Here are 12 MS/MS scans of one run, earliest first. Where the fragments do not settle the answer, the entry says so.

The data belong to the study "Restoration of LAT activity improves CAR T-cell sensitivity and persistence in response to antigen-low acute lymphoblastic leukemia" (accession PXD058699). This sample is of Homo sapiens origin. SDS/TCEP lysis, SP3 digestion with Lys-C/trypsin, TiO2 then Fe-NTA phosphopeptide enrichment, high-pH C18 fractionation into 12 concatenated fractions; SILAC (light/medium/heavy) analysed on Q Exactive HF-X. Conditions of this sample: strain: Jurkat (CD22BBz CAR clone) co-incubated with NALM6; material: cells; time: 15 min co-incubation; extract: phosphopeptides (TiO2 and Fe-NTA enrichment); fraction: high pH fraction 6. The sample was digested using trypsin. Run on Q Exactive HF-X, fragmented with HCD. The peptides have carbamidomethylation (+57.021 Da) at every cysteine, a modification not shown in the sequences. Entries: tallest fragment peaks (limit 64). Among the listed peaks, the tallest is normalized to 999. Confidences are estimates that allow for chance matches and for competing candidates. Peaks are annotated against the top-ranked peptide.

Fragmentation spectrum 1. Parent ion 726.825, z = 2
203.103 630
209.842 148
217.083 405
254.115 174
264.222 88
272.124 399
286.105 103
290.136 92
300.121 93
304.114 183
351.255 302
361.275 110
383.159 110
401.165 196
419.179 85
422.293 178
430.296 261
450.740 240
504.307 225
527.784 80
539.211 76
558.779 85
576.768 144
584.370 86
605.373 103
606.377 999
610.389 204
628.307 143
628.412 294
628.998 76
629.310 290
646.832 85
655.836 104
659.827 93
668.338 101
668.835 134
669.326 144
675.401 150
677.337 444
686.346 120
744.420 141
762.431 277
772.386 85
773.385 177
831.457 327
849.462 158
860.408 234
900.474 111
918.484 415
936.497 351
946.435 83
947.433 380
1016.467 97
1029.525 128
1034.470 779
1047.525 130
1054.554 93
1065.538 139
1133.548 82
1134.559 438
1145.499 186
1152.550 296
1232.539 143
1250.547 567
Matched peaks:
264.22 y2
351.26 y3
422.29 y4
606.38 y6
860.41 y8
947.43 y9
1034.47 y10
1250.55 y12
203.10 b2
290.14 b3
419.18 b4
675.40 y7-H3PO4
762.43 y8-H3PO4
849.46 y9-H3PO4
936.50 y10-H3PO4
1016.47 y10-H2O
1065.54 y11-H3PO4
1145.50 y11-H2O
1232.54 y12-H2O
272.12 b3-H2O
401.17 b4-H2O
217.08 int SE
286.11 int SES-H2O
304.11 int SES
Top candidate: TTSESSSS[Phospho]PSASLK[Label:2H(4)]
P(correct): 0.95
Formula: C54H90[2H]4N15O29P | Monoisotopic mass: 1451.6331 Da | Bond coverage: 9 of 13 | Neutral mass: 1451.635 Da

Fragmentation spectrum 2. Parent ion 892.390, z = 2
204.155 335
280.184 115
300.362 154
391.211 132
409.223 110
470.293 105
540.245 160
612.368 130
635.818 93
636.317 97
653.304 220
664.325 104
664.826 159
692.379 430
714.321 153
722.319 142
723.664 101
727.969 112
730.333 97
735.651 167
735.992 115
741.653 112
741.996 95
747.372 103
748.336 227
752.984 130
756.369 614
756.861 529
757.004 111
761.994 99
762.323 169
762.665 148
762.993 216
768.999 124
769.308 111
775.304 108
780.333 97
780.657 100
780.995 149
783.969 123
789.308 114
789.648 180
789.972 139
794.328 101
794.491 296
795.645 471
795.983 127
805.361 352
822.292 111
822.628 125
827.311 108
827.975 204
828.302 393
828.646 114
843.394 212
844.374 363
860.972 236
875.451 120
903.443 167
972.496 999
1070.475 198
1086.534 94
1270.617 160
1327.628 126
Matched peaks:
280.18 y2
409.22 y3
692.38 y6
1070.48 y9
805.36 y15++
391.21 y3-H2O
875.45 y8-H3PO4
972.50 y9-H3PO4
1086.53 y10-H3PO4
1270.62 y12-H3PO4
635.82 y12-H3PO4++
664.33 y13-H3PO4++
756.37 y15-H3PO4++
794.33 b9-NH3
843.39 p-H3PO4++
540.25 int PSGPSN
636.32 y12-H3PO4++ 13C
664.83 y13-H3PO4++ 13C
Top candidate: SSPSGPSNPS[Phospho]NPSVEEK[Label:2H(4)]
P(correct): 0.98
Formula: C69H107[2H]4N20O33P | Monoisotopic mass: 1782.7611 Da | Bond coverage: 5 of 16 | Neutral mass: 1782.765 Da

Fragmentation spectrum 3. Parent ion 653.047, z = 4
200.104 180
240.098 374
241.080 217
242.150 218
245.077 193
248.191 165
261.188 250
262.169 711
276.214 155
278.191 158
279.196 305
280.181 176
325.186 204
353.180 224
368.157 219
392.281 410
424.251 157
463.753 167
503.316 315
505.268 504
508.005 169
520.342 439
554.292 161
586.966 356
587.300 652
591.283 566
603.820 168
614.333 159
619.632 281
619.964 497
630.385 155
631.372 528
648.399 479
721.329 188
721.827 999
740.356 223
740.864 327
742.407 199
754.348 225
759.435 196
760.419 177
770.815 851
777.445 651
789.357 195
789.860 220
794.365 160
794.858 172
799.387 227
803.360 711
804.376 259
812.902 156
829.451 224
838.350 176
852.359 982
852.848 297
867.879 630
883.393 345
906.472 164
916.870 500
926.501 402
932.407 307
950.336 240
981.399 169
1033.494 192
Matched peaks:
279.20 y2
392.28 y3
520.34 y4
648.40 y5
777.45 y6
906.47 y7
424.25 b3
950.34 b7
770.82 b12++
852.36 b13++
916.87 b14++
981.40 b15++
261.19 y2-H2O
262.17 y2-NH3
503.32 y4-NH3
631.37 y5-NH3
759.44 y6-H2O
760.42 y6-NH3
721.83 b12-H3PO4++
803.36 b13-H3PO4++
867.88 b14-H3PO4++
932.41 b15-H3PO4++
242.15 int QL
245.08 int ED
591.28 int PER[Label:13C(6)]SD
754.35 int PER[Label:13C(6)]SDY
Top candidate: K[Label:2H(4)]YQEDS[Phospho]DPER[Label:13C(6)]SDYEEQQLQK[Label:2H(4)]
P(correct): 0.85
Formula: C99[13C]6H152[2H]8N29O46P | Monoisotopic mass: 2608.1513 Da | Bond coverage: 9 of 19 | Neutral mass: 2608.159 Da

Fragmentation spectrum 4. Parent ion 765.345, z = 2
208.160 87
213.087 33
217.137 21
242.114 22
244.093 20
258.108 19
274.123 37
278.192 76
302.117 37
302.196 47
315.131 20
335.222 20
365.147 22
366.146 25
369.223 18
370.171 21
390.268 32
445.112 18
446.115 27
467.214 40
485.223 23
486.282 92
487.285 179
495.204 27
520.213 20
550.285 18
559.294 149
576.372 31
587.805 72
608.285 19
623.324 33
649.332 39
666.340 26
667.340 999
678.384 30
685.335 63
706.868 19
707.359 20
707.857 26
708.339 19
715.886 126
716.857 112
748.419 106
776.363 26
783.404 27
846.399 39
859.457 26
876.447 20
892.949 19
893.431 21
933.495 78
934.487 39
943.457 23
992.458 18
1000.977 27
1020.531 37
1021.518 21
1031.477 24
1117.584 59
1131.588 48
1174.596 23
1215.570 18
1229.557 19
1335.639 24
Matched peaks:
208.16 y2
846.40 y8
1031.48 y10
1215.57 y12
608.29 y12++
258.11 b3
315.13 b4
390.27 y4-H3PO4
576.37 y6-H3PO4
748.42 y8-H3PO4
933.50 y10-H3PO4
1020.53 y11-H3PO4
1117.58 y12-H3PO4
559.29 y12-H3PO4++
1174.60 y13-H3PO4
587.81 y13-H3PO4++
623.32 y14-H3PO4++
242.11 int GPS
244.09 int DAG
Top candidate: ADAGPSGQGDSVS[Phospho]IGK[Label:2H(4)]
P(correct): 0.70
Also possible: ADAGPSGQGDS[Phospho]VSIGK[Label:2H(4)], probability 0.30
The doubt is over which residue is modified.
Neutral mass: 1528.675 Da

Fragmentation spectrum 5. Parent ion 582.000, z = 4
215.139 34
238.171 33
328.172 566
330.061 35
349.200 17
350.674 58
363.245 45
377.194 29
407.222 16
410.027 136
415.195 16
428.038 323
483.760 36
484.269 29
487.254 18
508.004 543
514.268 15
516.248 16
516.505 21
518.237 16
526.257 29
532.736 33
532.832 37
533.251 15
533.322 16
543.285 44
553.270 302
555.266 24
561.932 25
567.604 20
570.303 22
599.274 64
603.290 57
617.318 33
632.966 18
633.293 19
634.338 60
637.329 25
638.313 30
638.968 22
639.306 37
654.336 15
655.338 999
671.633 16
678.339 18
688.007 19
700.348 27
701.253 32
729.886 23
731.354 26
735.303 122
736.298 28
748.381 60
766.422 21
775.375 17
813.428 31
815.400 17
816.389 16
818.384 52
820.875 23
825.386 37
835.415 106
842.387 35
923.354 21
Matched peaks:
238.17 y2
678.34 y6
815.40 y7
215.14 b2
349.20 y3-H2O
816.39 y14-H3PO4++
923.35 b8-H3PO4
Top candidate: TLDVS[Phospho]T[Phospho]DEEDK[Label:2H(4)]IHHSSESK[Label:2H(4)]
P(correct): 0.40
Neutral mass: 2323.971 Da

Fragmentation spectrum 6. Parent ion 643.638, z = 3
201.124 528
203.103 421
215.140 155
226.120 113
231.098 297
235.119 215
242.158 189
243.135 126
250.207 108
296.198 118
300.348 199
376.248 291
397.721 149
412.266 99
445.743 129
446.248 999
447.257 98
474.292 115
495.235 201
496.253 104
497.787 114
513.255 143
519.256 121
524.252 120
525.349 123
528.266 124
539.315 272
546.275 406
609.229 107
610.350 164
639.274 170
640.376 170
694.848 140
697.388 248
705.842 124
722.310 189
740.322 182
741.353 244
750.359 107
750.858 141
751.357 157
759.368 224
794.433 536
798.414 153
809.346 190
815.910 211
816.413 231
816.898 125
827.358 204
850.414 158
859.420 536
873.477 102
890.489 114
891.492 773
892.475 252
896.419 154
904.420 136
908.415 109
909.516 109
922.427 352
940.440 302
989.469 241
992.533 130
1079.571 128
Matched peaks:
250.21 y2
989.47 y9
495.24 y9++
908.42 y17++
201.12 b2
940.44 b9
519.26 b10++
376.25 y4-H3PO4
539.32 y5-H3PO4
610.35 y6-H3PO4
697.39 y7-H3PO4
794.43 y8-H3PO4
397.72 y8-H3PO4++
891.49 y9-H3PO4
446.25 y9-H3PO4++
992.53 y10-H3PO4
1079.57 y11-H3PO4
694.85 y14-H3PO4++
759.37 y15-H3PO4++
815.91 y16-H3PO4++
859.42 y17-H3PO4++
296.20 b3-H2O
922.43 b9-H2O
215.14 int LE-CO
243.14 int LE
816.41 y16-H3PO4++ 13C
Top candidate: LSLEGDHSTPPSAYGS[Phospho]VK[Label:2H(4)]
P(correct): 0.50
Neutral mass: 1927.892 Da

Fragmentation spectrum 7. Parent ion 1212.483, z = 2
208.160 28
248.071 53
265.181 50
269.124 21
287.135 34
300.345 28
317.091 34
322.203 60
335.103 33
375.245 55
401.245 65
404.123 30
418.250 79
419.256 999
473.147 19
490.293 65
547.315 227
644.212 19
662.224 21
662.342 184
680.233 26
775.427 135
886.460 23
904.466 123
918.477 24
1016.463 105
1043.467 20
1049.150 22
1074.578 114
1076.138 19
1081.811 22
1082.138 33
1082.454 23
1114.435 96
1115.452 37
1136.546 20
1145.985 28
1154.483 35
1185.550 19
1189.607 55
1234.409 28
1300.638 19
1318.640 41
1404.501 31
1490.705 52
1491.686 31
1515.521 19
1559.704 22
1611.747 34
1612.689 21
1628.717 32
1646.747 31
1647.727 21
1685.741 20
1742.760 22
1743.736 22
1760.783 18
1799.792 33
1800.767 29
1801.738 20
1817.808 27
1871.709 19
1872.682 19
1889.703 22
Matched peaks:
208.16 y2
265.18 y3
322.20 y4
419.26 y5
490.29 y6
547.32 y7
662.34 y8
775.43 y9
904.47 y10
1074.58 y12
1189.61 y13
1318.64 y14
1490.71 y16
1801.74 y19
248.07 b2
335.10 b3
680.23 b8
886.46 y10-H2O
1300.64 y14-H2O
1559.70 y17-H3PO4
1646.75 y18-H3PO4
1760.78 y20-H3PO4
1817.81 y21-H3PO4
317.09 b3-H2O
404.12 b4-H2O
662.22 b8-H2O
269.12 int PGGG
Top candidate: CSSSSGGGSS[Phospho]GDEDGLELDGAPGGGK[Label:2H(4)]
P(correct): 0.70
Also possible: CSSSSGGGS[Phospho]SGDEDGLELDGAPGGGK[Label:2H(4)], probability 0.30
The doubt is over which residue is modified.
Neutral mass: 2422.951 Da

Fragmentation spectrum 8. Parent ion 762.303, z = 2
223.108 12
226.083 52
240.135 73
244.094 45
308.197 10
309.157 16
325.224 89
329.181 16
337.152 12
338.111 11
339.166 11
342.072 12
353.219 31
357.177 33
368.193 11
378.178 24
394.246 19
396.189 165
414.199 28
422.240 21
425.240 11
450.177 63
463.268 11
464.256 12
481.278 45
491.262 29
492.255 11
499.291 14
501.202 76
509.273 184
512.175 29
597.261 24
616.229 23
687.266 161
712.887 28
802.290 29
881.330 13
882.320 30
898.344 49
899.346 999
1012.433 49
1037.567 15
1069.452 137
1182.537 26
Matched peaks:
501.20 y3
616.23 y4
687.27 y5
802.29 y6
899.35 y7
450.18 y7++
1012.43 y8
1069.45 y9
1182.54 y10
342.07 b3
512.18 b5
881.33 y7-H2O
882.32 y7-NH3
244.09 b3-H3PO4
357.18 b4-H3PO4
414.20 b5-H3PO4
Top candidate: S[Phospho]SSLGIPDADCCR[Label:13C(6)]
P(correct): 0.40
Also possible: SS[Phospho]SLGIPDADCCR[Label:13C(6)], probability 0.35; SSS[Phospho]LGIPDADCCR[Label:13C(6)], probability 0.25
The doubt is over which residue is modified.
Neutral mass: 1522.591 Da

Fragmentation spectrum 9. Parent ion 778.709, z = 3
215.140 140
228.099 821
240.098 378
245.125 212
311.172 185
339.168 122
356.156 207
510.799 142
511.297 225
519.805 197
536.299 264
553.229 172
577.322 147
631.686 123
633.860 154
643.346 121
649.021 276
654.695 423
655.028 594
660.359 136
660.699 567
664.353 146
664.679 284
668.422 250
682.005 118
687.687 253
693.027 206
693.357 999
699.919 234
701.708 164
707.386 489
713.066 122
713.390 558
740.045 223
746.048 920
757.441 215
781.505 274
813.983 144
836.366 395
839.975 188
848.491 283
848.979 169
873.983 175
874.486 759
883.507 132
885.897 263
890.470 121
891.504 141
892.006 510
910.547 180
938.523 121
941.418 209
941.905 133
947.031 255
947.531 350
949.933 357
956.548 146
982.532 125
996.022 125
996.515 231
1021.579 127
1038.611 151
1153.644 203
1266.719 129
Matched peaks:
536.30 y4
668.42 y5
781.51 y6
910.55 y7
1038.61 y8
519.81 y8++
1153.64 y9
577.32 y9++
1266.72 y10
633.86 y10++
699.92 y11++
757.44 y12++
813.98 y13++
1021.58 y8-NH3
510.80 y8-H2O++
511.30 y8-NH3++
848.49 y14-H3PO4++
892.01 y15-H3PO4++
996.02 y16-H2O++
996.52 y16-NH3++
228.10 b3-H3PO4
356.16 b4-H3PO4
746.05 p-H3PO4+++
Top candidate: S[Phospho]ASQSS[Phospho]LDK[Label:2H(4)]LDQELK[Label:2H(4)]EQQK[Label:2H(4)]
P(correct): 0.50
Also possible: SAS[Phospho]QSS[Phospho]LDK[Label:2H(4)]LDQELK[Label:2H(4)]EQQK[Label:2H(4)], probability 0.40; S[Phospho]ASQS[Phospho]SLDK[Label:2H(4)]LDQELK[Label:2H(4)]EQQK[Label:2H(4)], probability 0.05
The doubt is over which residue is modified.
Neutral mass: 2333.105 Da

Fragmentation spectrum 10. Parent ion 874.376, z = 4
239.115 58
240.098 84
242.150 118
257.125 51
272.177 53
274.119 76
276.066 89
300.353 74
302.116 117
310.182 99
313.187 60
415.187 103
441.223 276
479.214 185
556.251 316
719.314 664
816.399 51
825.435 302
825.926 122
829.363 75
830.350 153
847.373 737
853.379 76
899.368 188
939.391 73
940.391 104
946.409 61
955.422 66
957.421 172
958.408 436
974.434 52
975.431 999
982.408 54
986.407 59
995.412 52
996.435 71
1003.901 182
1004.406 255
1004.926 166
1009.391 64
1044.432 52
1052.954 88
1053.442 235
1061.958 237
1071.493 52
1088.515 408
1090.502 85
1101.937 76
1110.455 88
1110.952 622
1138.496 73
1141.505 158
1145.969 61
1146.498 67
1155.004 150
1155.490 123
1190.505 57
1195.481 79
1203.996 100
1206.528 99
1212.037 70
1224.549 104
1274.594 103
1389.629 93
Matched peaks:
310.18 y2
441.22 y3
556.25 y4
719.31 y5
847.37 y6
975.43 y7
1088.52 y8
1274.59 y9
1389.63 y10
829.36 y20+++
276.07 b2
1009.39 b8
1141.51 b9
939.39 b16++
1003.90 b17++
1053.44 b18++
1110.95 b19++
1204.00 b20++
830.35 y6-NH3
415.19 y6-H2O++
957.42 y7-H2O
958.41 y7-NH3
479.21 y7-H2O++
1071.49 y8-NH3
1224.55 b10-H3PO4
1044.43 b18-H2O++
1061.96 b19-H3PO4++
1101.94 b19-H2O++
1155.00 b20-H3PO4++
1195.48 b20-NH3++
242.15 int LQ
257.13 int QQ
274.12 int DW-CO
302.12 int DW
1004.41 b17++ 13C
Top candidate: DCDENK[Label:2H(4)]ENK[Label:2H(4)]T[Phospho]PEGSQGEVDWLQQYDMER[Label:13C(6)]
P(correct): 0.70
Also possible: DCDENK[Label:2H(4)]ENK[Label:2H(4)]TPEGS[Phospho]QGEVDWLQQYDMER[Label:13C(6)], probability 0.30
The doubt is over which residue is modified.
Neutral mass: 3493.475 Da

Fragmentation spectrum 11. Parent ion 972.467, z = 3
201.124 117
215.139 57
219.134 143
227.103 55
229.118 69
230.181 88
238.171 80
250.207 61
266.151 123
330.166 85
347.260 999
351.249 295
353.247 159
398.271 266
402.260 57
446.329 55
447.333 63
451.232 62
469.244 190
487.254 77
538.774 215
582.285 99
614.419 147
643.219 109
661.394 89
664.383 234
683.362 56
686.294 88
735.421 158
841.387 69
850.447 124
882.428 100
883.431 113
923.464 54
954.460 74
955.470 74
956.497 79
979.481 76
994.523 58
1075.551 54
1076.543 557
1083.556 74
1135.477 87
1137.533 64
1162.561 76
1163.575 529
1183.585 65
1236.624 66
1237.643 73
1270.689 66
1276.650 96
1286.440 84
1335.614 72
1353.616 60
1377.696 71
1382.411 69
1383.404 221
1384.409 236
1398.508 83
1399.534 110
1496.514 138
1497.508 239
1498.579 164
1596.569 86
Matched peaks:
238.17 y2
351.25 y3
664.38 y6
735.42 y7
850.45 y8
979.48 y9
1076.54 y10
538.77 y10++
1163.58 y11
582.29 y11++
1276.65 y12
1377.70 y13
201.12 b2
487.25 b6
683.36 b8
469.24 b6-H2O
994.52 b11-H3PO4
330.17 int ESI
Top candidate: SLGTGAPVIES[Phospho]PYGETISPEDAPESISK[Label:2H(4)]
P(correct): 0.90
Also possible: SLGTGAPVIESPY[Phospho]GETISPEDAPESISK[Label:2H(4)], probability 0.05
The doubt is over which residue is modified.
Formula: C123H192[2H]4N29O50P | Monoisotopic mass: 2914.3675 Da | Bond coverage: 13 of 27 | Neutral mass: 2914.379 Da

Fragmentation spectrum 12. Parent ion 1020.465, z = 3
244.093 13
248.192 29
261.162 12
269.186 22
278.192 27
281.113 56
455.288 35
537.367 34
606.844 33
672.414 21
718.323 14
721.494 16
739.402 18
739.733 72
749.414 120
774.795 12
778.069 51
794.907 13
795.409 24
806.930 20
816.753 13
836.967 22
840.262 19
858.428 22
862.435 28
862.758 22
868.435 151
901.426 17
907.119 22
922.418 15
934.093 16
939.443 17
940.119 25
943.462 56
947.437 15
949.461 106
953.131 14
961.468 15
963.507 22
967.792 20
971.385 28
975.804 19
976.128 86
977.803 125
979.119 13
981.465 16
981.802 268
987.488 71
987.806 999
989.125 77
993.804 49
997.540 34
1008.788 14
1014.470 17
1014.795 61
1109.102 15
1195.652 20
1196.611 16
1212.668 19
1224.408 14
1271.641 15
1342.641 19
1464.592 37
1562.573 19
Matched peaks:
278.19 y2
537.37 y4
269.19 y4++
721.49 y6
455.29 y8++
1212.67 y11
606.84 y11++
749.41 y13++
806.93 y14++
963.51 y17++
1109.10 y19++
244.09 b2
1562.57 b13
261.16 y2-NH3
1195.65 y11-NH3
862.44 y15-H2O++
1342.64 y23-NH3++
1464.59 b13-H3PO4
987.81 p-H3PO4+++
1014.47 p-H2O+++
1014.80 p-NH3+++
Top candidate: DQDS[Phospho]SDDER[Label:13C(6)]ALEDWVSSETSALPR[Label:13C(6)]PR[Label:13C(6)]
P(correct): 0.45
Also possible: DQDSS[Phospho]DDER[Label:13C(6)]ALEDWVSSETSALPR[Label:13C(6)]PR[Label:13C(6)], probability 0.45
The doubt is over which residue is modified.
Neutral mass: 3058.373 Da